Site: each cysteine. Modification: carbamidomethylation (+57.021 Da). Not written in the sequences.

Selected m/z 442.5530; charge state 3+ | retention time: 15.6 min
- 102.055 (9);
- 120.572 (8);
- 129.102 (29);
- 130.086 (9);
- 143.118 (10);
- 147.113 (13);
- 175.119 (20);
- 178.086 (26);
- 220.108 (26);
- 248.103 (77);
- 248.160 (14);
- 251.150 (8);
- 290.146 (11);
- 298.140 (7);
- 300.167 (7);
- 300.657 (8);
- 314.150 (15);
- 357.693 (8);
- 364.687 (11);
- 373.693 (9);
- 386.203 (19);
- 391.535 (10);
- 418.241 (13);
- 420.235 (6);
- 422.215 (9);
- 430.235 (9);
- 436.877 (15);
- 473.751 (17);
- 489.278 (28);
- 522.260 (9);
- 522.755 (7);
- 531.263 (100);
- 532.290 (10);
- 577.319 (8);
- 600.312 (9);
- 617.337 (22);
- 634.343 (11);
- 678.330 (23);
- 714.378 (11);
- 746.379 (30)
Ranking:
* NKDSIEQAKDR plus a sodium ion in place of a proton (+21.982 Da), site not determined - 0.90
Organism: Caenorhabditis elegans
Neutral mass: 1324.637 Da
Peaks accounted for: 175.119 = y1, 290.146 = y2, 418.241 = y3, 489.278 = y4, 617.337 = y5, 746.379 = y6, 373.693 = y6(2+), 430.235 = y7(2+), 473.751 = y8(2+), 600.312 = y5-17, 300.167 = y5-18(2+), 300.657 = y5-17(2+), 364.687 = y6-18(2+), 436.877 = precursor-17(3+), 102.055 = imm(E)

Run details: Biological source: Caenorhabditis elegans. Recorded for this sample: treatment: BS3 cross-linking; dose: 0.5 mM BS3; extract: in-gel trypsin digest of cross-linked bands. The digest was prepared with trypsin. Mass spectrometer used: Orbitrap Ascend.